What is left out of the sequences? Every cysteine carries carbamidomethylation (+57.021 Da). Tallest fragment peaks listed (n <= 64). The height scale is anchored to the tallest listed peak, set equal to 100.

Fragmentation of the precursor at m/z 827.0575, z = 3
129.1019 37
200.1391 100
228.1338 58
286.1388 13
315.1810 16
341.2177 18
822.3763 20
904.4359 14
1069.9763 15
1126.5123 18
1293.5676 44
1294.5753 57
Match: NLLDMGVEWKPTSADNEAFEGR
Probability: 0.60
Lower-ranked matches: something unlisted [0.40]
Observed mass: 2478.151 Da
Ion assignments:
a2+	200.14
b2+	228.13
y12+ isotope	1294.58
y12+	1293.57
y7+	822.38
y20++	1126.51
b3+	341.22
int. WK	315.18
y19++	1069.98
int. GVE	286.14

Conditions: Recorded for this sample: material: biological traces on historical clothing; extract: SDS-PAGE single band, trypsin digest. Cleavage enzyme: trypsin. MS instrument: Orbitrap Astral.